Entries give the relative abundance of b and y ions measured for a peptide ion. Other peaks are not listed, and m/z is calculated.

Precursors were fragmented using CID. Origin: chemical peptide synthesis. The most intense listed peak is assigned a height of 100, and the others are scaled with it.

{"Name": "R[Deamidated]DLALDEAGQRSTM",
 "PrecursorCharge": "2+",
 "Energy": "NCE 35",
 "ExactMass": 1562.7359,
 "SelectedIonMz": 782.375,
 "mz": [251.106, 273.119, 338.138, 386.203, 440.203, 457.241, 494.239, 497.717, 535.759, 554.259, 570.325, 589.777, 613.810, 622.298, 646.319, 657.326, 679.319, 685.352, 703.833, 707.850, 750.356, 814.394, 879.399, 885.431, 942.453, 994.426, 1070.511, 1107.510, 1178.547, 1226.612, 1291.631, 1313.644, 1406.658],
 "abundance": [7, 3, 8, 12, 24, 9, 47, 1, 4, 6, 6, 2, 14, 20, 7, 27, 85, 23, 8, 34, 51, 4, 43, 11, 4, 100, 11, 55, 27, 16, 12, 7, 5],
 "ann": ["y2", "b2", "y3", "b3", "y8(2+)", "b4", "y4", "y9(2+)", "b10(2+)", "y10(2+)", "b5", "y11(2+)", "b11(2+)", "y5", "y12(2+)", "b12(2+)", "y6", "b6", "y13(2+)", "b13(2+)", "y7", "b7", "y8", "b8", "b9", "y9", "b10", "y10", "y11", "b11", "y12", "b12", "y13"]}

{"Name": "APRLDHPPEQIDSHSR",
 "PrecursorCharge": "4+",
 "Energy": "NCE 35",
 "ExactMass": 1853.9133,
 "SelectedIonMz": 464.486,
 "mz": [175.119, 200.109, 201.094, 243.625, 262.151, 263.145, 301.138, 345.688, 356.840, 381.196, 389.191, 394.214, 399.210, 434.878, 442.741, 486.242, 507.262, 531.930, 534.757, 553.309, 562.948, 571.291, 583.283, 595.299, 601.269, 627.833, 685.347, 690.368, 714.353, 728.863, 842.411],
 "abundance": [1, 4, 1, 40, 12, 1, 2, 9, 2, 1, 100, 3, 5, 3, 2, 10, 5, 1, 10, 6, 1, 25, 17, 1, 9, 5, 53, 39, 1, 2, 1],
 "ann": ["y1", "y3(2+)", "y5(3+)", "y4(2+)", "y2", "b7(3+)", "y5(2+)", "b6(2+)", "y9(3+)", "b10(3+)", "y10(3+)", "b7(2+)", "y3", "y11(3+)", "b8(2+)", "y4", "b9(2+)", "b14(3+)", "y9(2+)", "b5", "y14(3+)", "b10(2+)", "y10(2+)", "y15(3+)", "y5", "b11(2+)", "b12(2+)", "b6", "y6", "b13(2+)", "y7"]}

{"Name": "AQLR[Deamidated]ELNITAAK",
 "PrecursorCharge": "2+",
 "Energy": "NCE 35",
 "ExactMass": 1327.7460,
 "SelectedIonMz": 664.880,
 "mz": [200.103, 218.150, 289.187, 313.187, 356.703, 390.235, 470.272, 503.319, 508.790, 556.309, 565.332, 599.315, 617.362, 629.362, 712.399, 730.446, 826.442, 859.488, 939.526, 1016.573, 1040.573, 1111.611, 1129.658, 1182.648],
 "abundance": [14, 7, 18, 19, 2, 38, 7, 13, 3, 18, 88, 7, 43, 4, 5, 39, 3, 100, 16, 40, 8, 7, 39, 8],
 "ann": ["b2", "y2", "y3", "b3", "b6(2+)", "y4", "b4", "y5", "y9(2+)", "b10(2+)", "y10(2+)", "b5", "y6", "y11(2+)", "b6", "y7", "b7", "y8", "b8", "y9", "b9", "b10", "y10", "b11"]}

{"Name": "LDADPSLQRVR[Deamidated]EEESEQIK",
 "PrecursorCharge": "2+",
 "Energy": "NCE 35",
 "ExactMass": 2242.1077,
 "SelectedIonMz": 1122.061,
 "mz": [604.330, 712.351, 733.373, 820.400, 862.415, 863.916, 914.974, 972.487, 991.458, 992.466, 1008.006, 1148.543, 1247.611, 1510.750, 1639.792],
 "abundance": [5, 2, 2, 4, 1, 1, 100, 1, 1, 2, 23, 2, 3, 1, 2],
 "ann": ["y5", "b7", "y6", "b14(2+)", "y7", "b15(2+)", "y15(2+)", "y16(2+)", "y8", "b17(2+)", "y17(2+)", "y9", "y10", "b13", "b14"]}

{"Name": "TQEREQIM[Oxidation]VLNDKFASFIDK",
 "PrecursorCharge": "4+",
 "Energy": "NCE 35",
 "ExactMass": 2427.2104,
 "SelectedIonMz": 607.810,
 "mz": [230.114, 375.224, 386.683, 395.536, 414.219, 443.225, 478.266, 515.257, 516.743, 522.292, 534.603, 535.779, 552.960, 566.277, 583.626, 592.801, 595.647, 644.300, 649.343, 679.840, 680.361, 685.339, 690.694, 698.877, 723.033, 733.709, 737.354, 761.376, 772.358, 776.395, 801.401, 827.430, 828.937, 874.935, 885.442, 1027.504],
 "abundance": [4, 1, 4, 2, 2, 4, 3, 5, 5, 2, 2, 2, 7, 4, 6, 14, 8, 1, 9, 1, 4, 2, 12, 15, 2, 100, 2, 1, 28, 7, 2, 7, 5, 1, 3, 2],
 "ann": ["b2", "y3", "b6(2+)", "y10(3+)", "y7(2+)", "b7(2+)", "y8(2+)", "b4", "b8(2+)", "y4", "b13(3+)", "y9(2+)", "y14(3+)", "b9(2+)", "b14(3+)", "y10(2+)", "y15(3+)", "b5", "y11(2+)", "b11(2+)", "y6", "b17(3+)", "y17(3+)", "y12(2+)", "b18(3+)", "y18(3+)", "b12(2+)", "b19(3+)", "b6", "y19(3+)", "b13(2+)", "y7", "y14(2+)", "b14(2+)", "b7", "b17(2+)"]}

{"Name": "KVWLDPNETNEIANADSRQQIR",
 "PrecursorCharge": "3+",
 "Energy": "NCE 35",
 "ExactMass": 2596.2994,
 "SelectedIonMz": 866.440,
 "mz": [394.230, 414.250, 527.334, 636.344, 642.361, 787.453, 808.411, 848.420, 929.954, 978.480, 1027.500, 1035.994, 1092.536, 1185.575, 1212.101, 1235.109, 1810.861],
 "abundance": [3, 1, 3, 2, 11, 4, 4, 2, 1, 100, 2, 26, 17, 35, 1, 13, 1],
 "ann": ["y6(2+)", "b3", "b4", "y11(2+)", "b5", "y6", "y14(2+)", "b15(2+)", "y16(2+)", "y17(2+)", "b18(2+)", "y18(2+)", "y19(2+)", "y20(2+)", "b21(2+)", "y21(2+)", "b16"]}

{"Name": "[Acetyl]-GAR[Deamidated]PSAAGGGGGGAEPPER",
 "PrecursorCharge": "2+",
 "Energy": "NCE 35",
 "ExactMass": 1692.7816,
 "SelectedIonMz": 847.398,
 "mz": [328.162, 401.214, 498.267, 556.260, 583.283, 627.310, 654.321, 683.821, 711.342, 755.368, 760.342, 762.363, 797.882, 812.390, 825.385, 869.411, 882.406, 926.433, 983.454, 996.449, 1040.476, 1067.486, 1111.513, 1182.550, 1196.529, 1366.635],
 "abundance": [6, 2, 100, 1, 4, 10, 8, 32, 4, 2, 4, 4, 5, 5, 32, 13, 1, 4, 3, 2, 16, 9, 8, 1, 61, 21],
 "ann": ["b3", "y3", "y4", "y13(2+)", "b6", "y5", "b7", "y16(2+)", "b8", "y7", "b18(2+)", "y17(2+)", "y18(2+)", "y8", "b10", "y9", "b11", "y10", "y11", "b13", "y12", "b14", "y13", "y14", "b15", "y16"]}

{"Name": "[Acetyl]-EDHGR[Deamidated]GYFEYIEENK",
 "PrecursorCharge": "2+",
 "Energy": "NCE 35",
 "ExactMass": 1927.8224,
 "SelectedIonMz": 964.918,
 "mz": [390.198, 424.146, 481.168, 519.241, 632.325, 638.253, 695.274, 770.323, 795.388, 821.878, 858.338, 879.392, 891.866, 924.431, 1005.406, 1071.499, 1134.449, 1234.563, 1291.584, 1297.512, 1410.596, 1448.669, 1505.691, 1539.639, 1668.681, 1782.724],
 "abundance": [2, 13, 8, 12, 7, 3, 2, 1, 15, 15, 21, 24, 1, 12, 4, 12, 9, 7, 100, 9, 12, 2, 10, 6, 6, 2],
 "ann": ["y3", "b3", "b4", "y4", "y5", "b5", "b6", "b12(2+)", "y6", "y13(2+)", "b7", "y14(2+)", "b14(2+)", "y7", "b8", "y8", "b9", "y9", "y10", "b10", "b11", "y11", "y12", "b12", "b13", "b14"]}

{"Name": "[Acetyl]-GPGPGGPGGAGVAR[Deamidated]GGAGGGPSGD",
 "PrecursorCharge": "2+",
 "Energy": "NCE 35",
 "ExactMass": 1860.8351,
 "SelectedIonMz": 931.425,
 "mz": [375.151, 408.188, 432.173, 465.209, 489.194, 529.747, 546.215, 558.257, 617.253, 619.283, 658.821, 674.274, 676.305, 727.835, 731.295, 744.353, 747.342, 756.345, 792.879, 804.363, 833.382, 836.395, 864.906, 881.909, 888.381, 903.432, 959.418, 974.469, 1058.486, 1115.508, 1131.554, 1186.545, 1188.576, 1243.566, 1245.597, 1316.634, 1373.656, 1397.640, 1430.677, 1454.662, 1487.699, 1608.736],
 "abundance": [13, 5, 13, 18, 13, 5, 57, 3, 9, 1, 1, 7, 5, 3, 55, 7, 18, 1, 2, 22, 6, 2, 2, 100, 73, 30, 35, 15, 5, 30, 3, 2, 5, 10, 7, 28, 4, 22, 15, 3, 13, 8],
 "ann": ["y4", "b5", "y5", "b6", "y6", "y13(2+)", "y7", "y14(2+)", "y8", "b8", "b17(2+)", "y9", "b9", "y19(2+)", "y10", "b20(2+)", "b10", "y20(2+)", "b21(2+)", "b11", "y22(2+)", "b22(2+)", "b23(2+)", "y23(2+)", "y11", "b12", "y12", "b13", "y13", "y14", "b14", "y15", "b15", "y16", "b16", "b17", "b18", "y18", "b19", "y19", "b20", "y21"]}

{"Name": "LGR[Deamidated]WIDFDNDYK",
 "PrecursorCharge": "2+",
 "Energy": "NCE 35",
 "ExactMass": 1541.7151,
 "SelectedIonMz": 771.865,
 "mz": [310.176, 328.198, 401.174, 425.203, 514.277, 515.230, 539.246, 608.269, 627.361, 654.273, 686.812, 698.812, 715.323, 742.388, 801.341, 889.457, 916.368, 1004.484, 1029.452, 1118.526, 1215.532, 1233.553, 1396.617, 1429.638],
 "abundance": [15, 18, 2, 5, 12, 1, 13, 3, 16, 20, 23, 2, 9, 13, 32, 6, 100, 7, 62, 2, 91, 19, 7, 1],
 "ann": ["y2", "b3", "y6(2+)", "y3", "b4", "y8(2+)", "y4", "y9(2+)", "b5", "y5", "y10(2+)", "b11(2+)", "y11(2+)", "b6", "y6", "b7", "y7", "b8", "y8", "b9", "y9", "b10", "b11", "y11"]}

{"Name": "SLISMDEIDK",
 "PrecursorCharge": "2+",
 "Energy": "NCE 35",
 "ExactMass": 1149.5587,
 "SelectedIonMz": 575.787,
 "mz": [201.123, 262.140, 314.207, 375.224, 401.239, 475.729, 504.266, 532.280, 619.293, 647.307, 750.334, 776.349, 837.366, 889.434, 950.450, 1004.461],
 "abundance": [26, 4, 22, 2, 9, 45, 4, 6, 17, 2, 18, 2, 100, 4, 83, 5],
 "ann": ["b2", "y2", "b3", "y3", "b4", "y8(2+)", "y4", "b5", "y5", "b6", "y6", "b7", "y7", "b8", "y8", "b9"]}

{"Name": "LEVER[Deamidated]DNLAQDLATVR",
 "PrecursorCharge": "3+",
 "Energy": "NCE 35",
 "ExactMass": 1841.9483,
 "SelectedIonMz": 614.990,
 "mz": [175.119, 243.134, 274.187, 280.182, 314.669, 337.695, 342.202, 375.235, 401.725, 429.204, 437.243, 446.272, 471.245, 485.746, 493.785, 521.264, 550.807, 559.356, 585.293, 608.320, 628.330, 642.807, 674.383, 686.863, 699.349, 734.868, 743.357, 751.384, 785.391, 800.918, 802.442, 834.926, 857.400, 865.439, 873.479, 970.484, 986.563, 1041.521, 1169.580, 1284.607],
 "abundance": [1, 8, 11, 1, 4, 1, 5, 49, 25, 5, 13, 100, 22, 55, 6, 83, 14, 30, 33, 2, 9, 66, 57, 9, 62, 53, 6, 6, 22, 10, 78, 8, 17, 1, 19, 29, 6, 19, 2, 17],
 "ann": ["y1", "b2", "y2", "y5(2+)", "b5(2+)", "y6(2+)", "b3", "y3", "y7(2+)", "b7(2+)", "y8(2+)", "y4", "b4", "b8(2+)", "y9(2+)", "b9(2+)", "y10(2+)", "y5", "b10(2+)", "y11(2+)", "b5", "b11(2+)", "y6", "y12(2+)", "b12(2+)", "b13(2+)", "b6", "y13(2+)", "b14(2+)", "y14(2+)", "y7", "b15(2+)", "b7", "y15(2+)", "y8", "b8", "y9", "b9", "b10", "b11"]}